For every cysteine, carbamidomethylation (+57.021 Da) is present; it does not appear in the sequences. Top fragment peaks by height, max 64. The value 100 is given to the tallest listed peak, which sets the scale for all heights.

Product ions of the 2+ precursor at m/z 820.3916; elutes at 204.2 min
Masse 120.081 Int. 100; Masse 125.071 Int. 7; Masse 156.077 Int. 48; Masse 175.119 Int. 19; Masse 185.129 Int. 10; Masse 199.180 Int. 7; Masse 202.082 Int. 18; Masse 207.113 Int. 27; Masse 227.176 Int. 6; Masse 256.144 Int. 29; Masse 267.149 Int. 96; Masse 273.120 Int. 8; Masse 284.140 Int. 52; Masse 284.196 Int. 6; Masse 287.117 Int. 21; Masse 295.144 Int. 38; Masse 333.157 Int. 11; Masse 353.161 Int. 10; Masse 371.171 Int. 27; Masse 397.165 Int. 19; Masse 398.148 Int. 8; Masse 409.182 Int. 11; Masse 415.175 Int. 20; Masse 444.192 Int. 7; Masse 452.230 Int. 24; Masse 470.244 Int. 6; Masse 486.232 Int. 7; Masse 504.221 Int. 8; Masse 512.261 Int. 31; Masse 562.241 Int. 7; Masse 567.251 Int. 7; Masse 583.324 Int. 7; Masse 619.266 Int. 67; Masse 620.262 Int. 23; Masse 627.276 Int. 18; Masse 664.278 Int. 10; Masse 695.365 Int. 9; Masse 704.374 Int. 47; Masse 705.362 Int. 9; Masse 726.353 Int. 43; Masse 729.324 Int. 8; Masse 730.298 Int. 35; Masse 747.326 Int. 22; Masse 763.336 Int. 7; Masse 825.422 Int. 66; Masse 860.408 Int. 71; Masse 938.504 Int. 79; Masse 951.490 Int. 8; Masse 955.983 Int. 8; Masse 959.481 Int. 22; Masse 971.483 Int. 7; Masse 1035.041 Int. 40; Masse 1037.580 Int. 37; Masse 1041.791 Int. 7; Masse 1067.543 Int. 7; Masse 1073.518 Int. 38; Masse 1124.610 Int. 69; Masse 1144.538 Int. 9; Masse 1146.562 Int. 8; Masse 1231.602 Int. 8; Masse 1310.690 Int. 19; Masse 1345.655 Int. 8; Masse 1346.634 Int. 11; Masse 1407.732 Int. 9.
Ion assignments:
mz,ion
120.081,imm F
156.077,y1
202.082,internal-NS
267.149,a2
273.120,internal-NSA
287.117,y2
295.144,b2
333.157,internal-QGF
397.165,y3-H2O
398.148,y3-NH3
409.182,b3
415.175,y3
562.241,y4
567.251,b5
619.266,y5
664.278,b6-NH3
730.298,y6-NH3
747.326,y6
763.336,b7-NH3
860.408,y7
959.481,y8
1073.518,y9
1144.538,y10
1231.602,y11
Suggested sequence: FFNSANVLQGFQMH 99%
Elemental formula: C75H106N20O20S; Explained intensity: 46%; Protein: MAP kinase-activating death domain protein (MADD, Q8WXG6); Location: 496-509; Precursor neutral mass: 1638.769 Da; Order not shown by the fragments: none

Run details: The sample derives from Homo sapiens. How were the ions fragmented? By HCD.